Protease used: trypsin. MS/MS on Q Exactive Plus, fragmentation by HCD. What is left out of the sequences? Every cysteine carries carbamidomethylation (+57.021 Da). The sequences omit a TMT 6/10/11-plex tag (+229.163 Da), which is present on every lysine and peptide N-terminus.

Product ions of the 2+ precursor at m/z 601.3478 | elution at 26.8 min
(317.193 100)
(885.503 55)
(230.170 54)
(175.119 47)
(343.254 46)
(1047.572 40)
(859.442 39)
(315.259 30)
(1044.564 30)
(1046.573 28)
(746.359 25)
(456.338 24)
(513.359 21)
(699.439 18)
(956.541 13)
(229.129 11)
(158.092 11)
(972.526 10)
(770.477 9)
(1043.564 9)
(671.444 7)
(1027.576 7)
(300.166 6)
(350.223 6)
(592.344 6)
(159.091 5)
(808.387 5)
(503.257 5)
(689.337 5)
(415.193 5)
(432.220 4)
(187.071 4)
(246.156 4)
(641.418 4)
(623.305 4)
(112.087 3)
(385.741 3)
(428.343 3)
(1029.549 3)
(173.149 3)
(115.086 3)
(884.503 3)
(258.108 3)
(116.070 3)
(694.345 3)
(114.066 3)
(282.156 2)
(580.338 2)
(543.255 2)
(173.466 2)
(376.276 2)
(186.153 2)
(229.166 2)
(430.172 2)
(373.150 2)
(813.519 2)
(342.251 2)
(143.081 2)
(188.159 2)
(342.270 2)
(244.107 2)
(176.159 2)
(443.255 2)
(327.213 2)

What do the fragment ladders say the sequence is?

Since the precursor at m/z 601.3478 has charge 2+, its neutral mass is 1200.681 Da.

The y series is read from the C-terminus and starts from water plus a proton (19.018):
y1 175.119: +156.101 = R
y2 246.156: +71.037 = A
y3 317.193: +71.037 = A
y4 432.220: +115.027 = D
y5 503.257: +71.037 = A
y6 689.337: +186.080 = W
y7 746.359: +57.022 = G
y8 859.442: +113.083 = L/I
Delta mass, final y ion to intact peptide (MH+): 342.25 = L/I with the terminal +229.16

For the b series, read from the N-terminus and start from a proton (1.007):
b1 343.254: +342.247 = L/I with the terminal +229.16
b2 456.338: +113.084 = L/I
b3 513.359: +57.021 = G
b4 699.439: +186.080 = W
b5 770.477: +71.038 = A
b6 885.503: +115.026 = D
b7 956.541: +71.038 = A
b8 1027.576: +71.035 = A
Difference between MH+ less water and the last b ion: 156.10 = R

Peptide matched to the spectrum: ILGWADAAR, computed mass 1200.682 Da. Telling L from I takes more than these masses.

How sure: secure
Annotated peaks: immonium R-17 at 112.087, internal AA-28 at 115.086, internal AA at 143.081, y(1)-17 at 158.092, immonium W at 159.091, y(1) at 175.119, internal AD at 187.071, y(2)-17 at 229.129, tag ion at 230.170, internal GW at 244.107, y(2) at 246.156, internal ADA at 258.108, y(3)-17 at 300.166, a(1) at 315.259, y(3) at 317.193, b(1) at 343.254, internal WAD at 373.150, y(4)-17 at 415.193, a(2) at 428.343, internal GWAD at 430.172, y(4) at 432.220, b(2) at 456.338, y(5) at 503.257, b(3) at 513.359, prec-18^2+ at 592.344, a(4) at 671.444, y(6) at 689.337, b(4) at 699.439, y(7) at 746.359, b(5) at 770.477, y(8) at 859.442, b(6) at 885.503, b(7) at 956.541, b(8) at 1027.576